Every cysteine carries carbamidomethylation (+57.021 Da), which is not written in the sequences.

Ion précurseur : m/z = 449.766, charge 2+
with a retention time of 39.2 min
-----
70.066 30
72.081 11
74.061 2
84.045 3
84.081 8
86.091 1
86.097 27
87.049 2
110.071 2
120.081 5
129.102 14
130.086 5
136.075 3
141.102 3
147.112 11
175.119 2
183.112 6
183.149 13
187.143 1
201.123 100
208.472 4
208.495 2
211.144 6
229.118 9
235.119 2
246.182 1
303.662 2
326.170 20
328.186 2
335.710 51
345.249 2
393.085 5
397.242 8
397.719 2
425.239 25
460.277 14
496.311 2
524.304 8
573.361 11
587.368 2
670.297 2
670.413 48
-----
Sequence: DLPIDVVK (99%)
Modified residues: none; Calculated monoisotopic mass: 897.5171 Da; Measured neutral mass: 897.517 Da; Stretches of unproven order: D1-L2
What each peak is:
70.07 → P immonium
72.08 → V immonium
84.08 → K-17 immonium
86.10 → L/I immonium
129.10 → y1-18
130.09 → y1-17
147.11 → y1
183.15 → internal LP-28
201.12 → a2
211.14 → internal LP
229.12 → b2
246.18 → y2
326.17 → b3
328.19 → internal IDV
335.71 → y6^2+
345.25 → y3
425.24 → internal PIDV
460.28 → y4
524.30 → internal PIDVV
573.36 → y5
670.41 → y6

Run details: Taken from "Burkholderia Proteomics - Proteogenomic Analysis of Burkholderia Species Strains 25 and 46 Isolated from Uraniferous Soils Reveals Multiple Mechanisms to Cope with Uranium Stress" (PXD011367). The sample was sourced from Burkholderia sp. H5.7(2011). Sample conditions: strain: SRS-46; genome: SAMN08567954; material: cells; treatment: untreated (no uranium); dose: 0 µM uranium; time: 1 day; medium: 4 M medium with 0.04% yeast extract. The proteins underwent trypsin digestion. The instrument was Q Exactive.